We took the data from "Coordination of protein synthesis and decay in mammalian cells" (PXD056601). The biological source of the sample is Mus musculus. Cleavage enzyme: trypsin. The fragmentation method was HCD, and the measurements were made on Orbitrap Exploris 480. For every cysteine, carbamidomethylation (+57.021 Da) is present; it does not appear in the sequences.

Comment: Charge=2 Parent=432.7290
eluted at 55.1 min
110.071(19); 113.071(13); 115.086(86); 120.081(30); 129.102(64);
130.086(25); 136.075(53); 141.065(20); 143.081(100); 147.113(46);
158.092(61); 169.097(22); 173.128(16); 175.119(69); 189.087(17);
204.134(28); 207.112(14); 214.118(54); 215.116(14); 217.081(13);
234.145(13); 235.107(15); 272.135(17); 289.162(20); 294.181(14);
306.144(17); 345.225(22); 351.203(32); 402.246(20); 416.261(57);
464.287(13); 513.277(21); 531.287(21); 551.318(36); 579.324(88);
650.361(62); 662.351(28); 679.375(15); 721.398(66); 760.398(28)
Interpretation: NAQSLGFK, high
Modified residues: none
Molecular formula: C38H61N11O12
Precursor mass error: -7.7 ppm
Cleavages seen: 6 of 7
Organism: Mus musculus
Assignments:
imm(F): 120.081
y1-H2O: 129.102
y1-NH3: 130.086
y1: 147.113
a2: 158.092
y2: 294.181
y3: 351.203
y4: 464.287
y5: 551.318
y6-NH3: 662.351
y6: 679.375